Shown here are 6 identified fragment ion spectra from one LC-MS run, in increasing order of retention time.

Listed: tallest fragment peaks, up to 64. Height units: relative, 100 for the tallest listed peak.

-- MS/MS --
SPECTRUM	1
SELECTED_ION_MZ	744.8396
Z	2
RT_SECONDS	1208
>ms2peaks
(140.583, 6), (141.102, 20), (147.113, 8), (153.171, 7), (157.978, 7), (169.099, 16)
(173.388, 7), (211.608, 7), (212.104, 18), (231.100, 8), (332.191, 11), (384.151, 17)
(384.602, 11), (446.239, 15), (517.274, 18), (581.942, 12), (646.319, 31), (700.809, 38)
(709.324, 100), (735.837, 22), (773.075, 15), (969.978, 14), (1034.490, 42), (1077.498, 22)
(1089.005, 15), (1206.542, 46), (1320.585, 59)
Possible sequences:
1. APNGDAW[+31.9898]VEANGQK | strong, 85%
Theoretical neutral mass: 1487.6641 Da | Explained intensity: 78%
Peak assignments:
y1	147.11
y3	332.19
y4	446.24
y5	517.27
y6	646.32
y9	1034.49
y11	1206.54
y12	1320.59
y13++	709.32
b2	169.10
y13-NH3++	700.81
a2	141.10
prec-H2O++	735.84
int(PN)	212.10
int(PNGD)	384.15

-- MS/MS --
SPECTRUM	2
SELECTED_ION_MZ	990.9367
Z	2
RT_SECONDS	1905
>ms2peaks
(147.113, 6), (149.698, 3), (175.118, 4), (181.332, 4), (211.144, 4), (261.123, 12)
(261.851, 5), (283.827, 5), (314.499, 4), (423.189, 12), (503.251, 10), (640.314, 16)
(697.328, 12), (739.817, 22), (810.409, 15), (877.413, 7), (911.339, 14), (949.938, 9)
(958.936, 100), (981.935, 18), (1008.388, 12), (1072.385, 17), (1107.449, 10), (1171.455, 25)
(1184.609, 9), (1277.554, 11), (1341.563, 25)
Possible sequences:
1. YPIEHGIVSNW[+31.9898]DDM[+15.9949]EK | strong, 85%
Theoretical neutral mass: 1979.8571 Da | Explained intensity: 78%
Peak assignments:
y1	147.11
y3	423.19
y8	1072.39
y9	1171.46
y11	1341.56
y12++	739.82
b2	261.12
b4	503.25
b5	640.31
b6	697.33
b7	810.41
y8-CH4SO	1008.39
prec-CH4SO++	958.94
prec-H2O++	981.94
int(PI)	211.14

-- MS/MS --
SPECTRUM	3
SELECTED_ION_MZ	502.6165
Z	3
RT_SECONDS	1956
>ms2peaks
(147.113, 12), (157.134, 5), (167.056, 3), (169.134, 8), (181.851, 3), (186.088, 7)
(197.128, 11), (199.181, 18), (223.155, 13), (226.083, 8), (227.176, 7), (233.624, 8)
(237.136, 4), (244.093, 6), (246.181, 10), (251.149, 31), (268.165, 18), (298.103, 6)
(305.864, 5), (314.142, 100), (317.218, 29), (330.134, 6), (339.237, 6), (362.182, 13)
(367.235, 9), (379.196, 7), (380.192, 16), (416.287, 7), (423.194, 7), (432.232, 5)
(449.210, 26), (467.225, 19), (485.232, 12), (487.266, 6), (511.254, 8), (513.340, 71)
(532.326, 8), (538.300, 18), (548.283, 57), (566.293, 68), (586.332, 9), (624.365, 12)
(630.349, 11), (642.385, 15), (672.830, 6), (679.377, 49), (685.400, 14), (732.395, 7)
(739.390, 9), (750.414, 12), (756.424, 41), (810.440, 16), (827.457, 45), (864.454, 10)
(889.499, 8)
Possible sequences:
1. HLESVLANEPVAVK | very strong, 99%
Theoretical neutral mass: 1504.8249 Da | Explained intensity: 69% | Cleavage: one end was not made by the enzyme
Peak assignments:
y1	147.11
y2	246.18
y3	317.22
y4	416.29
y5	513.34
y6	642.39
y7	756.42
y8	827.46
b2	251.15
b3	380.19
b4	467.23
b5	566.29
b6	679.38
b7	750.41
b8	864.45
y6-H2O	624.37
y8-NH3	810.44
b3-H2O	362.18
b4-H2O	449.21
b5-H2O	548.28
a2	223.16
a5	538.30
int(PV-CO)	169.13
int(AN)	186.09
int(PV)	197.13
int(NE-H2O)	226.08
int(NE)	244.09
int(PVA)	268.17
int(PVAV)	367.24

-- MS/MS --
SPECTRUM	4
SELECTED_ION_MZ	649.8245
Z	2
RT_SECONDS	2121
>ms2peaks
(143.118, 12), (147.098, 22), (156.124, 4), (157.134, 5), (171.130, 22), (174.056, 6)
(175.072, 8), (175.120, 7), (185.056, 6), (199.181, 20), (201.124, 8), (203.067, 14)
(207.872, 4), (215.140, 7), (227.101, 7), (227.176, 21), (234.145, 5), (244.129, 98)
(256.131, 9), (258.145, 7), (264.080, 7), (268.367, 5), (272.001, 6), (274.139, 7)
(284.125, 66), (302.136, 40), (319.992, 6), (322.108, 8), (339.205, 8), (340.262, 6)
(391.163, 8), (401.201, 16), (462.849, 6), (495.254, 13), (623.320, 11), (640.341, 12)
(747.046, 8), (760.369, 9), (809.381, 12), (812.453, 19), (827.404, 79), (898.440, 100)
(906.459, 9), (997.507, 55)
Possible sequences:
1. DSVVAGFQW[+3.9949]ASK | strong, 90%
Theoretical neutral mass: 1297.6303 Da | Explained intensity: 53%
Peak assignments:
y2	234.15
y4	495.25
y5	623.32
y7	827.40
y8	898.44
y9	997.51
b2	203.07
b3	302.14
b4	401.20
y7-H2O	809.38
b2-H2O	185.06
b3-H2O	284.13
a2	175.07
a3	274.14

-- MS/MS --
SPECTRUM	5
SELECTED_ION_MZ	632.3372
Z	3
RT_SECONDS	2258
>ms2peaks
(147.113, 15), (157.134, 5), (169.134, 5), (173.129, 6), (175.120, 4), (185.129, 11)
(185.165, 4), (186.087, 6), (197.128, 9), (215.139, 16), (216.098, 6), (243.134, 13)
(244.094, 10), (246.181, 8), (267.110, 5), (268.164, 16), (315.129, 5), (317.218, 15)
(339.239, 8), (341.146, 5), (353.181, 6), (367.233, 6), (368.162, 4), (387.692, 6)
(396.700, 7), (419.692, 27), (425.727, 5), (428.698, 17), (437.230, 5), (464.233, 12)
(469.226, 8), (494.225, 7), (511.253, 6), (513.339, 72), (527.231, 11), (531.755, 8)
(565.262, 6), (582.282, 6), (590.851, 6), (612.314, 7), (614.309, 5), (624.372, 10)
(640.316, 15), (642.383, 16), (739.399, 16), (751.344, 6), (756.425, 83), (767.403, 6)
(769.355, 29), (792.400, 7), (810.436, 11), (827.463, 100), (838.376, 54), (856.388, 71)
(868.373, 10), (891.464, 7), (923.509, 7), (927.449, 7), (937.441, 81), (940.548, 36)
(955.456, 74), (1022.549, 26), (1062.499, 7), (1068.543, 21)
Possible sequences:
1. M[+15.9949]LEHLESVLANEPVAVK | strong, 95%
Theoretical neutral mass: 1893.9870 Da | Explained intensity: 83% | Cleavage: one end was not made by the enzyme
Peak assignments:
y1	147.11
y2	246.18
y3	317.22
y5	513.34
y6	642.38
y7	756.43
y8	827.46
y9	940.55
b4	527.23
b5	640.32
b6	769.36
b7	856.39
b7++	428.70
b8	955.46
b9	1068.54
y6-H2O	624.37
y7-NH3	739.40
y8-NH3	810.44
b2-CH4SO	197.13
b6-H2O	751.34
b7-H2O	838.38
b7-H2O++	419.69
b8-H2O	937.44
b8-H2O++	469.23
a5	612.31
int(LA-CO)	157.13
int(LA)	185.13
int(AN)	186.09
int(LE-CO)	215.14
int(NE-CO)	216.10
int(LE)	243.13
int(NE)	244.09
int(EH)	267.11
int(PVA)	268.16
int(ANE)	315.13
int(NEP)	341.15
int(PVAV)	367.23

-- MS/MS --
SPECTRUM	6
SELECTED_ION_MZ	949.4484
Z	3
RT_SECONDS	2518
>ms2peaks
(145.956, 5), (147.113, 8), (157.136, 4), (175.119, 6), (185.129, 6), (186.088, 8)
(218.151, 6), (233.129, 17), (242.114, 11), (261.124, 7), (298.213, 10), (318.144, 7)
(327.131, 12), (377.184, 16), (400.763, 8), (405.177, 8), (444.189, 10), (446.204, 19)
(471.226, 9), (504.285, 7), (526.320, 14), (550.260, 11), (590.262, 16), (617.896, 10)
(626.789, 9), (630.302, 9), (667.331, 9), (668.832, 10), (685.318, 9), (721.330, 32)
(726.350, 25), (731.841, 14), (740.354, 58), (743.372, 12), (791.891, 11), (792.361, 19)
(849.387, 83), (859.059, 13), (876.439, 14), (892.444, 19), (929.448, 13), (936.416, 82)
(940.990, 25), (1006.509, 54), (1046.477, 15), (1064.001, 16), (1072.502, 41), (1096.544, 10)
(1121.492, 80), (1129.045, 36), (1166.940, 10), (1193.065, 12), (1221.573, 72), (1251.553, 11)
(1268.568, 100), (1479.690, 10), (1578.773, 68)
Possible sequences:
1. SGPYGQIFRPDNFVFGQSGAGNNW[+31.9898]AK | strong, 85%
Theoretical neutral mass: 2845.3208 Da | Explained intensity: 78%
Peak assignments:
y1	147.11
y2	218.15
y4	550.26
y6	721.33
y7	792.36
y8	849.39
y9	936.42
y11	1121.49
y12	1268.57
y19++	1072.50
y20++	1129.05
y21++	1193.07
y22++	1221.57
b3	242.11
b4	405.18
b6	590.26
b9	1006.51
b13	1479.69
b13++	740.35
b14	1578.77
y10-H2O	1046.48
y12-NH3	1251.55
y19-NH3++	1064.00
b5-H2O	444.19
b13-NH3++	731.84
a4	377.18
int(GQ)	186.09
int(PY-CO)	233.13
int(PY)	261.12
int(GPY)	318.14
int(PDN)	327.13
int(PYGQ)	446.20

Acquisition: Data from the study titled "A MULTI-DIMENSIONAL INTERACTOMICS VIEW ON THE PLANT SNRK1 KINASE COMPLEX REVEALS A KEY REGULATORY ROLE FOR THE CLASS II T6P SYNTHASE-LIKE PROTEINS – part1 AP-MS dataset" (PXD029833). The analysed material came from Arabidopsis thaliana. The study maps the protein interaction landscape of the plant SnRK1 kinase complex in Arabidopsis. This part holds affinity purification–mass spectrometry runs of GSrhino-tagged SnRK1 subunits and interactors, expressed in cell cultures or seedlings, with some experiments using DSP cross-linking or digitonin. GSrhino tag affinity purification on IgG magnetic beads from total protein extracts (some with DSP cross-linking or digitonin, or TAP), on-bead or in-solution Trypsin/Lys-C digestion, label-free LC-MS/MS on LTQ Orbitrap Velos or Q Exactive. Enzymatic digestion was performed using trypsin.